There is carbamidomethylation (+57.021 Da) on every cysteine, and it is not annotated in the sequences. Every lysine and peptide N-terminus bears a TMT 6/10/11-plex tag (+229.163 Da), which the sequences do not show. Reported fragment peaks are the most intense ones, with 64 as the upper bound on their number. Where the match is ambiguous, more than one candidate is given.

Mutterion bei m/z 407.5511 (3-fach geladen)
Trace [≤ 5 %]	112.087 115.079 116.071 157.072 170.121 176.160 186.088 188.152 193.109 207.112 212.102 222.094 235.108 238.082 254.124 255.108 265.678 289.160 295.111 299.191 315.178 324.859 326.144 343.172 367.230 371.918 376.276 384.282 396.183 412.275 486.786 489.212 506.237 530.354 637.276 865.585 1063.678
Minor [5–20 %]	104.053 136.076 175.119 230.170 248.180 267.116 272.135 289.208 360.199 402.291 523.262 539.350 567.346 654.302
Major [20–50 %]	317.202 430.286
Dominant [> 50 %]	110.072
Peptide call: SLHMYANR (firm)
Modifications: only the fixed ones | Formula: C50[13C]4H86N15[15N]O14S | Mass error: -1.6 ppm | Share of listed intensity explained: 84% | Cleavages seen: 7 of 7 | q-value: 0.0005 | From protein: Apolipoprotein B-100 (APOB, P04114) | Position in protein: 1203-1210 | Taxon: Homo sapiens | Observed mass: 1219.631 Da
Assignments: 104.053 (imm(M)); 110.072 (imm(H)); 112.087 (imm(R-17)); 136.076 (imm(Y)); 175.119 (y1); 186.088 (int. AN); 207.112 (int. YA-28); 230.170 (intact tag); 235.108 (int. YA); 267.116 (int. MY-28); 272.135 (y2-17); 289.160 (y2); 289.208 (a1); 295.111 (int. MY); 317.202 (b1); 343.172 (y3-17); 360.199 (y3); 396.183 (y6^2); 402.291 (a2); 412.275 (b2-18); 430.286 (b2); 506.237 (y4-17); 523.262 (y4); 539.350 (a3); 567.346 (b3); 637.276 (y5-17); 654.302 (y5)

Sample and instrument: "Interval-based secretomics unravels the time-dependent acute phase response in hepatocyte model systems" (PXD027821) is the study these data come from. The biological source of the sample is Homo sapiens. Experimental condition: material: secretome (cell culture supernatant). Peptides were generated by digestion with trypsin. The data come from Q Exactive.